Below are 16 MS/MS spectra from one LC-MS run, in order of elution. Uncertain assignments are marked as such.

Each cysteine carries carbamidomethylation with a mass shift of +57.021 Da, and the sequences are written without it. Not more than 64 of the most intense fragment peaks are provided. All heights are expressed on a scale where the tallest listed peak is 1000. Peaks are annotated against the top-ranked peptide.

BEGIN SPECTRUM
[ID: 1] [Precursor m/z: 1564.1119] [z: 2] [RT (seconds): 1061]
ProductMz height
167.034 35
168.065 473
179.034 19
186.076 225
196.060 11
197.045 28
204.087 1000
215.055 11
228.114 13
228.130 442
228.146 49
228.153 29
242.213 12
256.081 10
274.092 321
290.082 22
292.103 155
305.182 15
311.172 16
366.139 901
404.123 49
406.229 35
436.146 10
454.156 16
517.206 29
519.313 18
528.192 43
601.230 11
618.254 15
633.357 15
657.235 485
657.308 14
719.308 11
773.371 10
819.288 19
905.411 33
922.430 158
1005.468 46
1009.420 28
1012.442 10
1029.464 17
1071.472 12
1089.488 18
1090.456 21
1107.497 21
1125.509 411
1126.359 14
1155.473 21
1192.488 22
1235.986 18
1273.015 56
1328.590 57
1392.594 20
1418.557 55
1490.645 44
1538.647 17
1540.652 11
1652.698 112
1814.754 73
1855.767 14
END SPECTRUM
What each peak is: y3 +TGK at 305.182, y4 +T at 406.229, y5 +L at 519.313, y6 +N at 633.357, b2 +CE at 290.082, b3 +N at 404.123, b4 +L at 517.206, b5 +T at 618.254, b6 +T at 719.308, b5-NH3 at 601.230, oxonium HexNAc-2H2O at 168.065, oxonium HexNAc-H2O at 186.076, oxonium HexNAc at 204.087, oxonium NeuAc-H2O at 274.092, oxonium NeuAc at 292.103, oxonium HexHexNAc at 366.139, oxonium Hex2HexNAc at 528.192, oxonium HexHexNAcNeuAc at 657.235, Y0 at 922.430, Y1 at 1125.509, Y2 at 1328.590, Y3 at 1490.645, Y4 at 1652.698, Y5 at 1814.754
Likeliest peptide: CEN[Glycan:HexNAc4Hex5NeuAc2]LTTGK
Reliability: 0.90
PTMs: an N-glycan of composition HexNAc4Hex5NeuAc2 on N3
Molecular formula: C120H199N17O76S
Precursor error: +4.5 ppm
Intensity explained: 80%
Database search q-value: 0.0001
Measured neutral mass: 3126.209 Da

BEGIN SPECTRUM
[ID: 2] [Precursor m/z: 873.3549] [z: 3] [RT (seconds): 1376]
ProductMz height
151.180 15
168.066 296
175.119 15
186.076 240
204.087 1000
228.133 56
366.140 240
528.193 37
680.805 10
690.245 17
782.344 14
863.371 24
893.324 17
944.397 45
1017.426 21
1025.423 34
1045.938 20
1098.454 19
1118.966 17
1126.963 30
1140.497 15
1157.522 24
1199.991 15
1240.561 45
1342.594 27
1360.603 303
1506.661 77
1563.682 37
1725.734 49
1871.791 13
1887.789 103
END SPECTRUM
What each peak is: no assignments
Likeliest peptide: no confident match
Measured neutral mass: 2617.043 Da

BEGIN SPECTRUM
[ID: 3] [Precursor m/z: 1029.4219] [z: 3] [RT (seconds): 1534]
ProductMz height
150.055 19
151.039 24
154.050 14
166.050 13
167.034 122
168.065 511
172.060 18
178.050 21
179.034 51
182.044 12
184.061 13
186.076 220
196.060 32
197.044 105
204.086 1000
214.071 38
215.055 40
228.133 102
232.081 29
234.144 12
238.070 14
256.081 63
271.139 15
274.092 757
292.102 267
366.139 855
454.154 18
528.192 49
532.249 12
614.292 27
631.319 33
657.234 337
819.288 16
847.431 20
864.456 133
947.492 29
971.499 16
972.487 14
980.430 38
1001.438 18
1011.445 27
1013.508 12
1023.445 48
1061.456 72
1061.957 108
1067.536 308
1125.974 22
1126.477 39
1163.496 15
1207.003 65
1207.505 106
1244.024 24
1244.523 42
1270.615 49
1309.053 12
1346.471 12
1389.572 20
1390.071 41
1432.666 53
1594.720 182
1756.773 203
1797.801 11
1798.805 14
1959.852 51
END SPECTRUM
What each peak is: y2 +SK at 234.144, b3 +GVN at 271.139, b5 +FN at 532.249, b6 +V at 631.319, b6-NH3 at 614.292, oxonium HexNAc-2H2O at 168.065, oxonium HexNAc-H2O at 186.076, oxonium HexNAc at 204.086, oxonium NeuAc-H2O at 274.092, oxonium NeuAc at 292.102, oxonium HexHexNAc at 366.139, oxonium Hex2HexNAc at 528.192, oxonium HexHexNAcNeuAc at 657.234, Y0 at 864.456, Y1 at 1067.536, Y2 at 1270.615, Y3 at 1432.666, Y4 at 1594.720, Y5 at 1756.773
Likeliest peptide: GVNFNVSK plus an N-glycan near 2222 Da; its composition is open
Reliability: 0.90
Measured neutral mass: 3085.244 Da

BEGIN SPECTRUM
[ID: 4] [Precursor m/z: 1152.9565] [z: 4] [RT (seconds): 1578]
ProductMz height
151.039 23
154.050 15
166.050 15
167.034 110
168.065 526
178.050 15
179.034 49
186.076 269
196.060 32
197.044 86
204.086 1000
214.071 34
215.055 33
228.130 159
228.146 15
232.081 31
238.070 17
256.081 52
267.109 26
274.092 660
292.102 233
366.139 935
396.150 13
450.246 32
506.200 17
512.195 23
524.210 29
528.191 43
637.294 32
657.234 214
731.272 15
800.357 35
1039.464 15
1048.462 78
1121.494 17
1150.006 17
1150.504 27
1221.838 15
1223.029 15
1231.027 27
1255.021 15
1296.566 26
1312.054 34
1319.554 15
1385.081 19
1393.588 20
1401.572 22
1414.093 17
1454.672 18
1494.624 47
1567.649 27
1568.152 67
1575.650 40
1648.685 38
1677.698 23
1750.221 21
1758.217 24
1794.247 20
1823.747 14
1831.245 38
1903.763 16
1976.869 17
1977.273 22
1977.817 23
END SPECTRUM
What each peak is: y3 +FQR at 450.246, b2 +EH at 267.109, b3 +E at 396.150, b5 +GA at 524.210, b6 +I at 637.294, b7 +Y at 800.357, b5-H2O at 506.200, oxonium HexNAc-2H2O at 168.065, oxonium HexNAc-H2O at 186.076, oxonium HexNAc at 204.086, oxonium NeuAc-H2O at 274.092, oxonium NeuAc at 292.102, oxonium HexHexNAc at 366.139, oxonium HexHexNAcFuc at 512.195, oxonium Hex2HexNAc at 528.191, oxonium HexHexNAcNeuAc at 657.234, Y1 2+ at 1048.462, Y1+Fuc 2+ at 1121.494, Y2 2+ at 1150.006, Y2+Fuc 2+ at 1223.029, Y3 2+ at 1231.027, Y4 2+ at 1312.054, Y2 2+ iso1 at 1150.504
Likeliest peptide: EHEGAIYPDN[Glycan:HexNAc5Hex6Fuc1NeuAc2]TTDFQR
Reliability: 0.90
PTMs: an N-glycan of composition HexNAc5Hex6Fuc1NeuAc2 on N10
Molecular formula: C185H286N30O105
Precursor error: +0.1 ppm
Intensity explained: 77%
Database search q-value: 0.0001
Measured neutral mass: 4607.797 Da

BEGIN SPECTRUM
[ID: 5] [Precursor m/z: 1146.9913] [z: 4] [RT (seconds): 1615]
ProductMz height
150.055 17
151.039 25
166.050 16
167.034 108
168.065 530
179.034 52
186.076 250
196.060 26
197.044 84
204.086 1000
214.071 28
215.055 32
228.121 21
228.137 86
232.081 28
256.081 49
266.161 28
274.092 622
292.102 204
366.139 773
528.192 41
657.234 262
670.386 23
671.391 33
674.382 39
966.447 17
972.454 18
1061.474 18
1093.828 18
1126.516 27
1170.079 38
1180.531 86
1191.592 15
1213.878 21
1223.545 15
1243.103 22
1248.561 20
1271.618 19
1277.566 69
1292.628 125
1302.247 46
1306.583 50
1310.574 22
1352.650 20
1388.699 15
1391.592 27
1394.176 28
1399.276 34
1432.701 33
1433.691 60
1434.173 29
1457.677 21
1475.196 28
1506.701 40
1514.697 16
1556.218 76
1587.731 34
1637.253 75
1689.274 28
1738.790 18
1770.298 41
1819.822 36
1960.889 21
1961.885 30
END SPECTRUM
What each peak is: no assignments
Likeliest peptide: no reliable match
Measured neutral mass: 4583.936 Da

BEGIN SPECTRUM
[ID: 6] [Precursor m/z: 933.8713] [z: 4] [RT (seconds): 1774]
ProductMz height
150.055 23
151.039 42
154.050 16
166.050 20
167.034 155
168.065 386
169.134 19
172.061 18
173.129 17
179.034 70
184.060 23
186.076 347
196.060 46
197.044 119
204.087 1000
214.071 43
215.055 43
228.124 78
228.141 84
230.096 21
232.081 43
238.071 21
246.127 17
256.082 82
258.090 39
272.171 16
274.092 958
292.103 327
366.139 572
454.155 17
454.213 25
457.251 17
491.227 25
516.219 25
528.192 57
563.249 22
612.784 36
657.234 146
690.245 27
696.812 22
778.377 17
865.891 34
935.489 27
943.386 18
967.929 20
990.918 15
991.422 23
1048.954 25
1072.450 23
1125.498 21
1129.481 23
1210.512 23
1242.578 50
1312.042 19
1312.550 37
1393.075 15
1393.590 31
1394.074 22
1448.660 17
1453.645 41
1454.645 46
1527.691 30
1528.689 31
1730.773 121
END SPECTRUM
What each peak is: no assignments
Likeliest peptide: not identified
Measured neutral mass: 3731.456 Da

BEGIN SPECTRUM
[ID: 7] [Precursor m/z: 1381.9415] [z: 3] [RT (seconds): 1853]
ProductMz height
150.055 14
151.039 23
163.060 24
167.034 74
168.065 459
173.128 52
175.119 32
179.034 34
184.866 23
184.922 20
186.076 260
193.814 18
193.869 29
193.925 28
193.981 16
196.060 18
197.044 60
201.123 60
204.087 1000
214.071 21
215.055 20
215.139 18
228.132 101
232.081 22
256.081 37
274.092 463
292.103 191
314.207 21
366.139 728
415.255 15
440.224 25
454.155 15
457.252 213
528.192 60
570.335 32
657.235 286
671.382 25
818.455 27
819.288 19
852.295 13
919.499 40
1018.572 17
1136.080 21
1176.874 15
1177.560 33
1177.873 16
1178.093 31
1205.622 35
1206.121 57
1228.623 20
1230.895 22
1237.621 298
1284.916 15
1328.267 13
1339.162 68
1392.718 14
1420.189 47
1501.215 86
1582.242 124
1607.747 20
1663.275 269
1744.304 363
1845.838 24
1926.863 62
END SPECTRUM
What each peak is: y1 +R at 175.119, y4 +PAN at 457.252, y5 +I at 570.335, y6 +T at 671.382, y7 +F at 818.455, y8 +T at 919.499, y9 +V at 1018.572, b2 +TV at 201.123, b3 +L at 314.207, b4 +T at 415.255, y4-NH3 at 440.224, a2 at 173.128, oxonium HexNAc-2H2O at 168.065, oxonium HexNAc-H2O at 186.076, oxonium HexNAc at 204.087, oxonium NeuAc-H2O at 274.092, oxonium NeuAc at 292.103, oxonium HexHexNAc at 366.139, oxonium Hex2HexNAc at 528.192, oxonium HexHexNAcNeuAc at 657.235, Y0 2+ at 1136.080, Y1 2+ at 1237.621, Y2 2+ at 1339.162, Y3 2+ at 1420.189, Y4 2+ at 1501.215, Y5 2+ at 1582.242, int. LT at 215.139
Likeliest peptide: TVLTPATNHM[Oxidation]GN[Glycan:HexNAc3Hex6NeuAc1]VTFTIPANR
Reliability: 0.90
PTMs: oxidation on M10 and an N-glycan of composition HexNAc3Hex6NeuAc1 on N12
Molecular formula: C169H275N33O84S
Precursor error: +1.1 ppm
Intensity explained: 74%
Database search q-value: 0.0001
Measured neutral mass: 4142.803 Da

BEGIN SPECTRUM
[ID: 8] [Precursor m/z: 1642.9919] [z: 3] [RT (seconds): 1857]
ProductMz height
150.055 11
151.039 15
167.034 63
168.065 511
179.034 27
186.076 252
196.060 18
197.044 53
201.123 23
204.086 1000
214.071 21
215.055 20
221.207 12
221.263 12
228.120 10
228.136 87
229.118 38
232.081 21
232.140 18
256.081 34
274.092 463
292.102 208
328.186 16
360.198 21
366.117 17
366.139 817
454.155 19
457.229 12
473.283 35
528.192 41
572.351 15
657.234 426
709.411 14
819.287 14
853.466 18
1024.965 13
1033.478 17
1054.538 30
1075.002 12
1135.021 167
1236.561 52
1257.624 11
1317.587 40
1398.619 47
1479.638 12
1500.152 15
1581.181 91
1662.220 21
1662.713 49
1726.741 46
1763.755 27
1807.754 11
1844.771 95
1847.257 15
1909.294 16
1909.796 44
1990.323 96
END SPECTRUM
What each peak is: y2 +GR at 232.140, y3 +Q at 360.198, y4 +L at 473.283, y5 +V at 572.351, y6 +H at 709.411, y8 +GS at 853.466, y10 +SN at 1054.538, b2 +DI at 229.118, b3 +V at 328.186, b4 +E at 457.229, a2 at 201.123, oxonium HexNAc-2H2O at 168.065, oxonium HexNAc-H2O at 186.076, oxonium HexNAc at 204.086, oxonium NeuAc-H2O at 274.092, oxonium NeuAc at 292.102, oxonium HexHexNAc at 366.139, oxonium Hex2HexNAc at 528.192, oxonium HexHexNAcNeuAc at 657.234, Y0 2+ at 1033.478, Y1 2+ at 1135.021, Y2 2+ at 1236.561, Y3 2+ at 1317.587, Y4 2+ at 1398.619, Y5 2+ at 1479.638
Likeliest peptide: DIVEYYNDSNGSHVLQGR, carrying an N-glycan of composition HexNAc5Hex6NeuAc3 (+2861.000 Da) at an undetermined site
Reliability: 0.90
Measured neutral mass: 4925.954 Da

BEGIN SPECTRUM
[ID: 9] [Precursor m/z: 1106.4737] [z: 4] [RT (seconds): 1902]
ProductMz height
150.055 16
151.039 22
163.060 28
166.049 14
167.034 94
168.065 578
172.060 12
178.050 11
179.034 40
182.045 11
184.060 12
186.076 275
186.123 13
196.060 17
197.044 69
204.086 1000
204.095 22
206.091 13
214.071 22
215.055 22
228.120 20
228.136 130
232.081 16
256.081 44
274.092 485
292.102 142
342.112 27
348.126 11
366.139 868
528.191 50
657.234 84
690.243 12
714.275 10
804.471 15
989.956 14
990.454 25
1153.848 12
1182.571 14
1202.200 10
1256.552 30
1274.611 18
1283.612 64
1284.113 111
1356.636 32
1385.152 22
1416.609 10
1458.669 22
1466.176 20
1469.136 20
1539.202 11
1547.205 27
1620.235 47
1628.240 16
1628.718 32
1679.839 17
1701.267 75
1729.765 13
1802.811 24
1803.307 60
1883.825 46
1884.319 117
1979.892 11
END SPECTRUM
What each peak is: no assignments
Likeliest peptide: no confident match
Measured neutral mass: 4421.866 Da

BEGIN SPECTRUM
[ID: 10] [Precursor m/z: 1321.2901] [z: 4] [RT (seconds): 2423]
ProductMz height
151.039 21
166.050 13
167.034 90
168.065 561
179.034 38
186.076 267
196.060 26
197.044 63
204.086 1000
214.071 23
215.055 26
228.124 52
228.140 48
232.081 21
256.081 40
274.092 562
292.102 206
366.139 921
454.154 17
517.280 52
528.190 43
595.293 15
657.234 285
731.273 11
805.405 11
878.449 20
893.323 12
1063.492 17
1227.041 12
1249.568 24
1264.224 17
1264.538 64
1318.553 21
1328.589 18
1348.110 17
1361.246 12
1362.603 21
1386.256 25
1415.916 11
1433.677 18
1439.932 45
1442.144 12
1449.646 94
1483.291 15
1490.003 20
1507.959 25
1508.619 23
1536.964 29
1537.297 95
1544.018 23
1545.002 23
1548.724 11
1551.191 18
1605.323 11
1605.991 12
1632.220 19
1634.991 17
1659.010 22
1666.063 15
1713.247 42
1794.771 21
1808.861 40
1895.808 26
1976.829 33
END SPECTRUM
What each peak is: y4 at 517.280, y6 +CK at 805.405, y8 +EE at 1063.492, y9 +W at 1249.568, y11 +AL at 1433.677, y20 2+ at 1227.041, oxonium HexNAc-2H2O at 168.065, oxonium HexNAc-H2O at 186.076, oxonium HexNAc at 204.086, oxonium NeuAc-H2O at 274.092, oxonium NeuAc at 292.102, oxonium HexHexNAc at 366.139, oxonium Hex2HexNAc at 528.190, oxonium HexHexNAcNeuAc at 657.234, Y0 2+ at 1348.110, Y1 2+ at 1449.646, Y2 2+ at 1551.191, Y3 2+ at 1632.220, Y4 2+ at 1713.247
Likeliest peptide: ELPGVCNETMMALWEECKPCLK, glycosylated (about 2587 Da of glycan, composition uncertain)
Reliability: 0.90
Measured neutral mass: 5281.131 Da

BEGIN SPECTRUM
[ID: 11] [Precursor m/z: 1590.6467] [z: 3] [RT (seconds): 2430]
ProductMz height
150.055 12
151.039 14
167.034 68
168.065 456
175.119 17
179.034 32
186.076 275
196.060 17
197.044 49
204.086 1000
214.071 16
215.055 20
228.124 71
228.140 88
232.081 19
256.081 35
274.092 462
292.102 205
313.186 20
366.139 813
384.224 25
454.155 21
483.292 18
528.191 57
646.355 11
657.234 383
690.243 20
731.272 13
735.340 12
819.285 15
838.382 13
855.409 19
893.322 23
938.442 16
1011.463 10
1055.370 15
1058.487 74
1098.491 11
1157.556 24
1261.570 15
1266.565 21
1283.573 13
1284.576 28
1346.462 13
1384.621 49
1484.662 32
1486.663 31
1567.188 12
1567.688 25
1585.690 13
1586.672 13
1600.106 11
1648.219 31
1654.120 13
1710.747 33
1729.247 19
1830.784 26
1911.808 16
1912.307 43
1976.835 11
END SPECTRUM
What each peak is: y1 +R at 175.119, y7 at 855.409, b3 +ALQ at 313.186, b4 +A at 384.224, b5 +V at 483.292, b6 +Y at 646.355, b9 +SM[Oxidation]M at 1011.463, b10 +S at 1098.491, b11 +W at 1284.576, b15 at 1710.747, y7-NH3 at 838.382, b11-H2O at 1266.565, oxonium HexNAc-2H2O at 168.065, oxonium HexNAc-H2O at 186.076, oxonium HexNAc at 204.086, oxonium NeuAc-H2O at 274.092, oxonium NeuAc at 292.102, oxonium HexHexNAc at 366.139, oxonium Hex2HexNAc at 528.191, oxonium HexHexNAcNeuAc at 657.234, Y1 2+ at 1384.621, Y3 2+ at 1567.188, Y4 2+ at 1648.219, Y5 2+ at 1729.247, Y3 2+ iso1 at 1567.688
Likeliest peptide: ALQAVYSM[Oxidation]MSWPDDVPPEGWN[Glycan:HexNAc4Hex5NeuAc2]R
Reliability: 0.90
PTMs: oxidation on M8 and an N-glycan of composition HexNAc4Hex5NeuAc2 on N21
Molecular formula: C198H301N35O96S2
Precursor error: -0.1 ppm
Intensity explained: 81%
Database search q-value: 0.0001
Measured neutral mass: 4768.918 Da

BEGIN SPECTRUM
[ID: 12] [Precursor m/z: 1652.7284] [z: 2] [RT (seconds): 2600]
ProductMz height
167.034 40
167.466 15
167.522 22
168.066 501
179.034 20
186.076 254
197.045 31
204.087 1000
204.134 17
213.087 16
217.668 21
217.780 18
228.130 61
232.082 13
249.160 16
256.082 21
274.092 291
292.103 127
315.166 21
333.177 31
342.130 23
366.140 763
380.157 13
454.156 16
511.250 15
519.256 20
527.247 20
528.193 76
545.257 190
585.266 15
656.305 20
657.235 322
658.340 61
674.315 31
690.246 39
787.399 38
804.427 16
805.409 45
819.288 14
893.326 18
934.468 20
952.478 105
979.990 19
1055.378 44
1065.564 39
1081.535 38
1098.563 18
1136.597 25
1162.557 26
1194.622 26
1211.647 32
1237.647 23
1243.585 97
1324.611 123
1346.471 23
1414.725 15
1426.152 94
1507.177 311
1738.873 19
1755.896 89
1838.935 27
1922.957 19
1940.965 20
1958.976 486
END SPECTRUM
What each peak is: y2 +GK at 204.134, y3 +E at 333.177, y5 +PD at 545.257, y6 +L at 658.340, y7 +F at 805.409, y8 +F at 952.478, y9 +I at 1065.564, y10 +A at 1136.597, y11 +T at 1237.647, b5 at 519.256, b8 +TAI at 804.427, b10 +FF at 1098.563, b11 +L at 1211.647, y3-H2O at 315.166, y5-H2O at 527.247, b7-NH3 at 674.315, b8-NH3 at 787.399, b9-NH3 at 934.468, b10-NH3 at 1081.535, b11-NH3 at 1194.622, a2 at 249.160, oxonium HexNAc-2H2O at 168.066, oxonium HexNAc-H2O at 186.076, oxonium HexNAc at 204.087, oxonium NeuAc-H2O at 274.092, oxonium NeuAc at 292.103, oxonium HexHexNAc at 366.140, oxonium Hex2HexNAc at 528.193, oxonium HexHexNAcNeuAc at 657.235, Y1 2+ at 979.990, Y3 2+ at 1162.557, Y4 2+ at 1243.585, Y5 2+ at 1324.611, Y0 at 1755.896, Y1 at 1958.976, int. PD at 213.087, int. PDE at 342.130
Likeliest peptide: YLGN[Glycan:HexNAc3Hex4NeuAc1]ATAIFFLPDEGK
Reliability: 0.90
PTMs: an N-glycan of composition HexNAc3Hex4NeuAc1 on N4
Molecular formula: C142H218N22O67
Precursor error: +2.9 ppm
Intensity explained: 84%
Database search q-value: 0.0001
Measured neutral mass: 3303.442 Da

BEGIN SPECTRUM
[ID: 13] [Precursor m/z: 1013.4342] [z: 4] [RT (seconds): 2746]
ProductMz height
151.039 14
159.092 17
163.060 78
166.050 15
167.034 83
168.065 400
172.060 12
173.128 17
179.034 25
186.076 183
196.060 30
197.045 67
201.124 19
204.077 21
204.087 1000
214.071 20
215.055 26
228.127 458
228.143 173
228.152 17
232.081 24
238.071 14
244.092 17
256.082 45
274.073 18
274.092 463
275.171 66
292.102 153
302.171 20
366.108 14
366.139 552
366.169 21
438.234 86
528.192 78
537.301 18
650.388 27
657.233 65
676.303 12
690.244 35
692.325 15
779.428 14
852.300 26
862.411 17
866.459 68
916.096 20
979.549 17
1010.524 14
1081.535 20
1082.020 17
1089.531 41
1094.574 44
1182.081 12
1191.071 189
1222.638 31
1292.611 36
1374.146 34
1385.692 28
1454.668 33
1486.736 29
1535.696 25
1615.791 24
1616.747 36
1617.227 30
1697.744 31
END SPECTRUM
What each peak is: y3 +GAK at 275.171, y4 +Y at 438.234, y5 +V at 537.301, y6 +L at 650.388, y7 +E at 779.428, y8 +S at 866.459, y9 +I at 979.549, y10 +D at 1094.574, y11 +Q at 1222.638, y12 +Y at 1385.692, y13 +T at 1486.736, y14 +E at 1615.791, b2 +SL at 201.124, b3 +T at 302.171, b6 +FNE at 692.325, a2 at 173.128, oxonium HexNAc-2H2O at 168.065, oxonium HexNAc-H2O at 186.076, oxonium HexNAc at 204.087, oxonium NeuAc-H2O at 274.092, oxonium NeuAc at 292.102, oxonium HexHexNAc at 366.139, oxonium Hex2HexNAc at 528.192, oxonium HexHexNAcNeuAc at 657.233, Y3 3+ at 916.096, Y0 2+ at 1089.531, Y1 2+ at 1191.071, Y2 2+ at 1292.611, Y4 2+ at 1454.668, Y5 2+ at 1535.696, int. NE at 244.092
Likeliest peptide: SLTFN[Glycan:HexNAc3Hex6NeuAc1]ETYQDISELVYGAK
Reliability: 0.90
PTMs: an N-glycan of composition HexNAc3Hex6NeuAc1 on N5
Molecular formula: C169H264N26O87
Precursor error: +1.1 ppm
Intensity explained: 72%
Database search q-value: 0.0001
Measured neutral mass: 4049.708 Da

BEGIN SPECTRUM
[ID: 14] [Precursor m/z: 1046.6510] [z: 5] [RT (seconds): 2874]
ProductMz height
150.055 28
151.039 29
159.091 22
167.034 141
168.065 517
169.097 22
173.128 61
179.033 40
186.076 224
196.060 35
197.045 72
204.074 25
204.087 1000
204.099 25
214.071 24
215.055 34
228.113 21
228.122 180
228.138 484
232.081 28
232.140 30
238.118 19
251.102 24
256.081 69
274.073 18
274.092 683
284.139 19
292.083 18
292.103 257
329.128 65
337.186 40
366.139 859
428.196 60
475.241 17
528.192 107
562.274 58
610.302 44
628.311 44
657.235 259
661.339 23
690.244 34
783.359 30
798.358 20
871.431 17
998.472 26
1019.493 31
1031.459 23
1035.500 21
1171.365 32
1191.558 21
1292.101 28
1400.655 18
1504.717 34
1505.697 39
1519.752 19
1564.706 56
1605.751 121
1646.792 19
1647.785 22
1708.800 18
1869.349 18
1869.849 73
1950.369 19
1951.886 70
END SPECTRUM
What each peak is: y2 +GR at 232.140, y4 +GW at 475.241, y5 +S at 562.274, y6 +V at 661.339, y9 +TCI at 1035.500, b6 at 628.311, b9 +PWS at 998.472, b14 at 1646.792, b6-H2O at 610.302, a2 at 173.128, oxonium HexNAc-2H2O at 168.065, oxonium HexNAc-H2O at 186.076, oxonium HexNAc at 204.087, oxonium NeuAc-H2O at 274.092, oxonium NeuAc at 292.103, oxonium HexHexNAc at 366.139, oxonium Hex2HexNAc at 528.192, oxonium HexHexNAcNeuAc at 657.235, Y1 2+ at 1605.751, Y4 2+ at 1869.349, Y5 2+ at 1950.369, int. PA at 169.097, int. PW at 284.139, int. PAC at 329.128, int. PACV at 428.196, immonium W at 159.091, b14 iso1 at 1647.785, Y4 2+ iso1 at 1869.849
Likeliest peptide: SIPACVPWSPYLFQPNDTCIVSGWGR carrying about 2222 Da of N-glycan of unsettled composition
Reliability: 0.90
Measured neutral mass: 5228.219 Da

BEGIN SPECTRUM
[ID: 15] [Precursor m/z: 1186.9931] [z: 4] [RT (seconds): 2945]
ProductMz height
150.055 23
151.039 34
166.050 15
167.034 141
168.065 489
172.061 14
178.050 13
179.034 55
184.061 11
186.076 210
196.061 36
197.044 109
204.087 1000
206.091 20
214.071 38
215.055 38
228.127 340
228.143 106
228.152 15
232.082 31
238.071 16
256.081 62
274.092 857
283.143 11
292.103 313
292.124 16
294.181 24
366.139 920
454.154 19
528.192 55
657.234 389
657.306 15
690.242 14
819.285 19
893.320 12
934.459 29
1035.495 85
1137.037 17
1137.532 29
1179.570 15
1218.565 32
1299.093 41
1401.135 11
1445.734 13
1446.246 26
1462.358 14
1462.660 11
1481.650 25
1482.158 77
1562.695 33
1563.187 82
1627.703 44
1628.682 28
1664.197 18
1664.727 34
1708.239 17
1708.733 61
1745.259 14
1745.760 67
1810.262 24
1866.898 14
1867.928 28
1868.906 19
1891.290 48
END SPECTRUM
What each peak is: no assignments
Likeliest peptide: no confident match
Measured neutral mass: 4743.943 Da

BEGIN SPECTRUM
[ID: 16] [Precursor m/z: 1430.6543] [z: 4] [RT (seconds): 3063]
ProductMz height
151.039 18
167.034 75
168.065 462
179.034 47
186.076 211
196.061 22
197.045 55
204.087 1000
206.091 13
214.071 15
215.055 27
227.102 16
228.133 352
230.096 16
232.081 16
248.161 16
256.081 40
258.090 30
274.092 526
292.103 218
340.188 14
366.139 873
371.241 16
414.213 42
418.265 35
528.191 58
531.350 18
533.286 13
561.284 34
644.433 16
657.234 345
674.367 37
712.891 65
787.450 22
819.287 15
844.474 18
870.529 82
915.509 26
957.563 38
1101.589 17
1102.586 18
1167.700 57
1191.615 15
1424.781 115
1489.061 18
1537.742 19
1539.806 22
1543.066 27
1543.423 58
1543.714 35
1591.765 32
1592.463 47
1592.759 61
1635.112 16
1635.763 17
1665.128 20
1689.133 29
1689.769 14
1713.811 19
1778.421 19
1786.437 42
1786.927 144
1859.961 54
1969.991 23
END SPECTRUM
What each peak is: no assignments
Likeliest peptide: no peptide assigned
Measured neutral mass: 5718.588 Da

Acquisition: The sample: material: serum. Proteolysis was carried out with trypsin. Fragment ions were generated by HCD.